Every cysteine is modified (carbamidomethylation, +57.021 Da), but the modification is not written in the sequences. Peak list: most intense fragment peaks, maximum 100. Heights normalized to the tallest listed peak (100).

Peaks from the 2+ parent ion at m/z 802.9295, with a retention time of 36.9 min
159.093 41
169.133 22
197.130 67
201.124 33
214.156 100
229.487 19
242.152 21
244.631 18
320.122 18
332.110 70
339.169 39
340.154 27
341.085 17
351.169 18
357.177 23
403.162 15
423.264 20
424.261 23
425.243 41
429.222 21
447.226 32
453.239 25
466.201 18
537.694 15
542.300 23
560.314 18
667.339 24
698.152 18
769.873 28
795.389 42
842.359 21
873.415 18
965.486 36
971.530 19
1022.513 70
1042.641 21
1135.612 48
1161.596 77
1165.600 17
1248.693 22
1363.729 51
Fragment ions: y3 423.264 | y5 667.339 | y6 795.389 | y8 1022.513 | y9 1135.612 | y10 1248.693 | y11 1363.729 | b2 242.152 | b3 357.177 | b3-H2O 339.169 | b3-NH3 340.154 | b4-NH3 453.239 | b10-NH3 1165.600 | a2 214.156
Potential peptides:
- QIDILNIQEDYIK (prob. 99%)
Mods: none; Formula: C72H117N17O24; Monoisotopic mass: 1603.8457 Da; Share of listed intensity explained: 41%; Cleavages seen: 7 of 12; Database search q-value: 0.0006; Precursor neutral mass: 1603.844 Da; Residues the ladder does not order: Q1-I2, N6-I7, E9-D10, Y11-K13

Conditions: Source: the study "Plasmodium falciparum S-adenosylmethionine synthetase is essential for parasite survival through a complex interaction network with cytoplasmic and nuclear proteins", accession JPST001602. Sample details: organism: Plasmodium falciparum; strain: NF54; extract: streptavidin pull-down of biotinylated proteins; method: nanoLC-MS/MS Orbitrap Exploris 480 DDA positive mode. Protease for the digest: trypsin. The fragments were produced by HCD.